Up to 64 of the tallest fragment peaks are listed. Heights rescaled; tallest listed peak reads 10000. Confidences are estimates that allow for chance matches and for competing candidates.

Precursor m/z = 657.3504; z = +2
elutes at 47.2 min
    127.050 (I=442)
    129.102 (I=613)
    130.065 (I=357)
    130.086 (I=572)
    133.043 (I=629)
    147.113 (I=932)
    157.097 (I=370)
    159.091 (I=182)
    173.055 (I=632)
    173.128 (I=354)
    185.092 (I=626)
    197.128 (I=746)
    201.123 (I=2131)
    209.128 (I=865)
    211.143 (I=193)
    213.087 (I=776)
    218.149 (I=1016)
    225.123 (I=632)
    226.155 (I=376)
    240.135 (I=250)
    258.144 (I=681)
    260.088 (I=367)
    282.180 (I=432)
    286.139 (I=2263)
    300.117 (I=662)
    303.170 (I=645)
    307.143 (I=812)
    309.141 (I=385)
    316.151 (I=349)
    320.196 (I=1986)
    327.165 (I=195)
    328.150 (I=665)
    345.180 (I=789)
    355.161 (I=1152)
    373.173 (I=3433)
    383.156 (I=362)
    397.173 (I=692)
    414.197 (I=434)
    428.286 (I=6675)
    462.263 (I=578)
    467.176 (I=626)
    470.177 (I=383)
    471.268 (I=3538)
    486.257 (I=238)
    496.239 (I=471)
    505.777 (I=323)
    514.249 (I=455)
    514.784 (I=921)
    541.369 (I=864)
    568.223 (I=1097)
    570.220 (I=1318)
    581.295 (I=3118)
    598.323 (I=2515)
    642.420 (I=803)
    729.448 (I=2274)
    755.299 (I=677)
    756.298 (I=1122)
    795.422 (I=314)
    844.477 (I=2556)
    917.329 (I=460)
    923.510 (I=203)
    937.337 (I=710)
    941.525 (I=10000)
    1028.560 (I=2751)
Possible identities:
  GDISPDSTLPLAK | near certain, 99%
Molecular formula: C57H96N14O21
Monoisotopic mass: 1312.6874 Da
Precursor error: -0.9 ppm
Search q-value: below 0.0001
Protein match: D-lactate dehydrogenase (cytochrome) (SMACR_00187, A0A8S9A489)
Precursor neutral mass: 1312.686 Da
Order taken from the database: G1-D2, P10-L11
Explained peaks: 129.102 y_1-H2O, 130.086 y_1-NH3, 147.113 y_1, 157.097 internal SP-CO, 173.055 b_2, 185.092 internal SP, 201.123 y_2-NH3, 211.143 internal LP, 213.087 internal PD, 218.149 y_2, 258.144 a_3, 282.180 internal PLA, 286.139 b_3, 300.117 internal SPD, 316.151 internal DIS, 355.161 b_4-H2O, 373.173 b_4, 428.286 y_4, 462.263 y_9-H2O++, 471.268 y_9++, 505.777 y_10-H2O++, 514.249 internal PDSTL, 514.784 y_10++, 541.369 y_5, 642.420 y_6, 729.448 y_7, 844.477 y_8, 923.510 y_9-H2O, 941.525 y_9, 1028.560 y_10

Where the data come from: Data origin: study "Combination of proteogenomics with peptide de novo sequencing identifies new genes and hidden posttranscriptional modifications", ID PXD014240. Organism(s): Sordaria macrospora. Protease used: trypsin.